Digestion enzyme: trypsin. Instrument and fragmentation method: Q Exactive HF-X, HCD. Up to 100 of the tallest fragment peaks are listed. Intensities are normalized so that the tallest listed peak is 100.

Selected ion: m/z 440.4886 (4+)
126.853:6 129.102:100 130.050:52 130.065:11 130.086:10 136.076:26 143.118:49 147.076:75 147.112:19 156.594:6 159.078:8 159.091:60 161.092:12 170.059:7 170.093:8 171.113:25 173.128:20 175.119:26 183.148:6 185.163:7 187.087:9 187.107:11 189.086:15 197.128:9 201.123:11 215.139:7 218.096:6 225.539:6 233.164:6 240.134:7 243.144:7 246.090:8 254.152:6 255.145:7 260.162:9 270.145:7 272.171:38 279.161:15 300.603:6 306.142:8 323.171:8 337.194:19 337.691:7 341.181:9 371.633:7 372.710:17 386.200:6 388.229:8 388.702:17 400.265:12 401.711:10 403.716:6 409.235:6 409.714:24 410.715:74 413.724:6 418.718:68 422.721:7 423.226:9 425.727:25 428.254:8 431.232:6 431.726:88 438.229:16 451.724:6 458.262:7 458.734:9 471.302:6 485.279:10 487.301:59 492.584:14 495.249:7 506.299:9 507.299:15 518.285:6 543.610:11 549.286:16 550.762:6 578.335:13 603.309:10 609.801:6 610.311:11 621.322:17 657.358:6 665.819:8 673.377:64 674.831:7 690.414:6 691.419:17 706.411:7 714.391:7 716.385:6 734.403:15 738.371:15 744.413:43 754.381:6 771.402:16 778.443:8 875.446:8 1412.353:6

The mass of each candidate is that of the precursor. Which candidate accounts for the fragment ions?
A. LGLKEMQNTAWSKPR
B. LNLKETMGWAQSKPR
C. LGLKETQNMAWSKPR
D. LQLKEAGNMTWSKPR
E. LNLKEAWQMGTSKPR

It is C, LGLKETQNMAWSKPR. Series b and y, matched ions: 13 for A, 5 for B, 16 for C, 7 for D and 6 for E.

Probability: 0.99
Peaks accounted for: 175.119 = y1 +R, 272.171 = y2 +P, 400.265 = y3 +K, 487.301 = y4 +S, 673.377 = y5 +W, 337.194 = y5^2+, 744.413 = y6 +A, 372.710 = y6^2+, 875.446 = y7 +M, 438.229 = y7^2+, 495.249 = y8^2+ +N, 609.801 = y10^2+ +TQ, 738.371 = y12^2+ +KE, 492.584 = y12^3+, 549.286 = y14^3+ +GL, 171.113 = b2 +LG, 255.145 = y2-17, 550.762 = y9-17^2+, 665.819 = y11-17^2+, 143.118 = a2, 159.091 = immonium W